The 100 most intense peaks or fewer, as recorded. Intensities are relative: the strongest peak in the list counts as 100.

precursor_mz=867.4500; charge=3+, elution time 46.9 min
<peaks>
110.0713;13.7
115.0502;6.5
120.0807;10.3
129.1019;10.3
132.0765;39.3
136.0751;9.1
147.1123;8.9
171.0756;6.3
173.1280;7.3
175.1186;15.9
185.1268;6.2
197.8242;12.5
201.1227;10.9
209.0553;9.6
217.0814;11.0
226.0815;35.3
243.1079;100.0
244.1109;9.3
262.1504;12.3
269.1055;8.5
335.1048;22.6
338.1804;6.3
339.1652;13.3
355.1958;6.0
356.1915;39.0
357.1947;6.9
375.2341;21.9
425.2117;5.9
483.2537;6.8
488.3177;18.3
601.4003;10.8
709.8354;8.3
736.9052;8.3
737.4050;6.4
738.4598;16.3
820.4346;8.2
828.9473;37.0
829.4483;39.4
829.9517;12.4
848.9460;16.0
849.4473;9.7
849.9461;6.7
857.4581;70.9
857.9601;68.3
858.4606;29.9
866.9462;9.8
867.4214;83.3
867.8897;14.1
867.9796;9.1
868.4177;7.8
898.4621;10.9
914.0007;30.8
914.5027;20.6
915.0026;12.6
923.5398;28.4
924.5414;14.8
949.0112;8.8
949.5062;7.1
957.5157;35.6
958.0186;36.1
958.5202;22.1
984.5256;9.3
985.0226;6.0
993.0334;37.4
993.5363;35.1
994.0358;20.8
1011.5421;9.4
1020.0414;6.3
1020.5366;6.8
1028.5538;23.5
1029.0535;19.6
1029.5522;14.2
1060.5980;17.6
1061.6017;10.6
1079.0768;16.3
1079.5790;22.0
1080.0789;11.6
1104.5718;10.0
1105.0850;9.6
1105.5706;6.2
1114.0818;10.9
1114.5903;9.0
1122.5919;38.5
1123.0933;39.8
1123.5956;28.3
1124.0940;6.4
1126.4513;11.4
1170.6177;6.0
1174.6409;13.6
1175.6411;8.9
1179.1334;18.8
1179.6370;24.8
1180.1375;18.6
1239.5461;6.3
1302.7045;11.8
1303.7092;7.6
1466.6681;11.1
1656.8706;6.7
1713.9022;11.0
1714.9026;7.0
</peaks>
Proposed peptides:
1) NQLSTAASLGPSGLQNHGQHLILSR at M+1 - 90%
Modifications: none | Bonds covered: 20 of 24 | Protein match: Ligand-dependent corepressor (LCOR, Q96JN0) | Taxon: Homo sapiens | Observed mass: 2599.328 Da (M+1 peak)
What each peak is: 110.07 immonium H; 173.13 int(LS-28); 175.12 y1; 201.12 int(LS); 226.08 b2-17; 243.11 b2; 244.11 b2+i; 262.15 y2; 338.18 b3-18; 339.17 b3-17; 355.20 int(SLGP); 356.19 b3; 357.19 b3+i; 375.23 y3; 425.21 b4-18; 483.25 int(PSGLQ); 488.32 y4; 601.40 y5; 736.91 y13(2+); 737.41 y13(2+)+i; 738.46 y6; 820.43 y15-17(2+); 828.95 y15(2+); 829.45 y15(2+)+i; 829.95 y15(2+)+2i; 848.95 y16-17(2+); 849.45 y16-17(2+)+i; 849.95 y16-17(2+)+2i; 857.46 y16(2+); 857.96 y16(2+)+i; 858.46 y16(2+)+2i; 914.00 y17(2+); 914.50 y17(2+)+i; 915.00 y17(2+)+2i; 923.54 y8; 924.54 y8+i; 949.01 y18-17(2+); 949.51 y18-17(2+)+i; 957.52 y18(2+); 958.02 y18(2+)+i; 958.52 y18(2+)+2i; 984.53 y19-17(2+); 985.02 y19-17(2+)+i; 993.03 y19(2+); 993.54 y19(2+)+i; 994.04 y19(2+)+2i; 1020.04 y20-17(2+); 1020.54 y20-17(2+)+i; 1028.55 y20(2+); 1029.05 y20(2+)+i; 1029.55 y20(2+)+2i; 1060.60 y9; 1061.60 y9+i; 1079.08 y21(2+); 1079.58 y21(2+)+i; 1080.08 y21(2+)+2i; 1114.08 y22-17(2+); 1114.59 y22-17(2+)+i; 1122.59 y22(2+); 1123.09 y22(2+)+i; 1123.60 y22(2+)+2i; 1124.09 y22(2+)+3i; 1170.62 y23-17(2+); 1174.64 y10; 1175.64 y10+i; 1179.13 y23(2+); 1179.64 y23(2+)+i; 1180.14 y23(2+)+2i; 1302.70 y11; 1303.71 y11+i; 1713.90 y16; 1714.90 y16+i

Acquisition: Organism of origin: Homo sapiens. Digest: trypsin. Fragmentation was carried out by HCD.